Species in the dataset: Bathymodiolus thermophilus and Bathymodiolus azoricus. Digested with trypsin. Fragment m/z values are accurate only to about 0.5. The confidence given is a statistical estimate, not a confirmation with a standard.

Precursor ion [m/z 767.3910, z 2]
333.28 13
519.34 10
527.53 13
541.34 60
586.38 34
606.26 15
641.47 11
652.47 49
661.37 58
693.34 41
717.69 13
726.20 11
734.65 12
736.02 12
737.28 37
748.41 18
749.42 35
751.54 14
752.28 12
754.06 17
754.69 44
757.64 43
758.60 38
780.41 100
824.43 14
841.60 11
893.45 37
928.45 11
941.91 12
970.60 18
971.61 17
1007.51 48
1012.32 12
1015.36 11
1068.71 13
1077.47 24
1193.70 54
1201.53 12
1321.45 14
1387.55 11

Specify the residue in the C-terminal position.
It is lysine (K).

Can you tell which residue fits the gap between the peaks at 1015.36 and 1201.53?
Subtraction gives 186.17, which matches the residue mass of tryptophan (W) (186.08).

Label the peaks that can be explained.
y3 (333.28), y4 (519.34), b4 (527.53), y5 (606.26), b5 (641.47), y11^2 (661.37), y6 (693.34), b6 (754.69), y7 (780.41), b7-NH3 (824.43), b7 (841.60), y8 (893.45), b8 (928.45), y9 (1007.51), b9 (1015.36), y10 (1193.70), b10 (1201.53), y11 (1321.45), b12 (1387.55)

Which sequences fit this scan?
VLQWNISSSWDAK
How sure: 99%

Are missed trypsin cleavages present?
No site was missed.

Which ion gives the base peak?
mz=780.41; ion=y7; description=the last 7 residues (SSSWDAK), charge 1+

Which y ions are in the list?
y3, y4, y5, y6, y7, y8, y9, y10 and y11.